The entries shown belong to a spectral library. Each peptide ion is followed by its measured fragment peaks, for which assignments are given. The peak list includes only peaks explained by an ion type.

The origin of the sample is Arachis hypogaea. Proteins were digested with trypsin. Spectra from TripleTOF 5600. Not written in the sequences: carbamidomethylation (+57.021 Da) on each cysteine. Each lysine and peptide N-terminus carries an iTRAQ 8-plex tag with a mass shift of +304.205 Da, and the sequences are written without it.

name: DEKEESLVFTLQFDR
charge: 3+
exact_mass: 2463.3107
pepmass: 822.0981
msms:
  175.116: 88  # y1
  305.213: 29  # whole tag
  420.237: 100  # b1
  437.214: 15  # y3
  521.290: 19  # a2
  549.275: 22  # b2
  565.266: 17  # y4
  678.362: 26  # y5
  720.405: 37  # b7(2+)
  769.919: 15  # b8(2+)
  779.414: 46  # y6
  843.477: 15  # b9(2+)
  926.471: 92  # y7
  1025.531: 17  # y8
  1110.609: 16  # b4
  1138.625: 15  # y9
  1145.610: 22  # b14(2+)
  1225.658: 17  # y10
  1326.713: 50  # b6
  1354.718: 19  # y11
  1483.761: 21  # y12
  1538.872: 42  # b8
  2027.104: 25  # y14-H2O
Conf.: 0.99

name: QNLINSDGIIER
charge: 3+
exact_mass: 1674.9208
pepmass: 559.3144
msms:
  175.116: 58  # y1
  287.134: 15  # y2-NH3
  405.271: 13  # a1
  417.247: 13  # y3
  433.266: 66  # b1
  547.314: 100  # b2
  587.343: 38  # y5
  660.401: 29  # b3
  885.453: 25  # y8-H2O
  886.430: 22  # y8-NH3
  903.464: 34  # y8
Conf.: 0.99

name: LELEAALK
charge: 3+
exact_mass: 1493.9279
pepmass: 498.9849
msms:
  305.215: 19  # whole tag
  418.289: 50  # b1
  451.315: 100  # y1
  519.341: 9  # a2
  547.344: 43  # b2
  564.404: 24  # y2
  660.419: 14  # b3
  761.474: 7  # a4
  789.468: 17  # b4
  860.510: 14  # b5
Conf.: 0.99